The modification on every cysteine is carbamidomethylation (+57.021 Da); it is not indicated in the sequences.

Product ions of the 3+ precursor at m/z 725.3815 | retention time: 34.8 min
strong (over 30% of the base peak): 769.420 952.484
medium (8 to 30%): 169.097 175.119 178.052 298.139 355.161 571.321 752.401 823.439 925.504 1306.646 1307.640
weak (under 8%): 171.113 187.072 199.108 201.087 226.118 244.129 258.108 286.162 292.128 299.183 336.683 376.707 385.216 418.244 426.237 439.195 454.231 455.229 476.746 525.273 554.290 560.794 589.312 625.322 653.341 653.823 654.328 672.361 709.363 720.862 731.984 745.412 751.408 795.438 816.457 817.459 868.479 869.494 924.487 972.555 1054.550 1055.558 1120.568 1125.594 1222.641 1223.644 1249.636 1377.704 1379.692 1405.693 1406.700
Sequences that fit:
  AARPQEVAEPAEGVPTPAVER (99%)
Formula: C93H152N28O32
Explained intensity: 89%
Cleavages seen: 13 of 20
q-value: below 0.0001
Species: Amycolatopsis mediterranei
Neutral mass: 2173.123 Da
Order not shown by the fragments: A1-R3, P4-E6, P17-E20
Fragment annotation: 175.119: y1 | 571.321: y5 | 286.162: y5^2+ | 672.361: y6 | 336.683: y6^2+ | 769.420: y7 | 385.216: y7^2+ | 868.479: y8 | 925.504: y9 | 1054.550: y10 | 1125.594: y11 | 1222.641: y12 | 299.183: b3 | 653.341: b6 | 752.401: b7 | 376.707: b7^2+ | 823.439: b8 | 952.484: b9 | 476.746: b9^2+ | 525.273: b10^2+ | 1120.568: b11 | 560.794: b11^2+ | 1249.636: b12 | 625.322: b12^2+ | 1306.646: b13 | 653.823: b13^2+ | 1405.693: b14 | 554.290: y5-17 | 751.408: y7-18 | 426.237: y8-17^2+ | 924.487: a9 | 1377.704: a14 | 169.097: int. PA | 171.113: int. VA | 187.072: int. EG | 199.108: int. PT | 201.087: int. AE | 226.118: int. PQ | 258.108: int. QE | 298.139: int. AEP | 355.161: int. PQE | 454.231: int. PQEV | 1055.558: y10 M+1 | 1307.640: b13 M+1 | 1406.700: b14 M+1

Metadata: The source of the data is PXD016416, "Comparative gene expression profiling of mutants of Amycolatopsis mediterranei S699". The sample material stems from Amycolatopsis mediterranei S699. Sample details: material: cells. The proteins underwent trypsin digestion. Measurements were performed with Q Exactive as the instrument.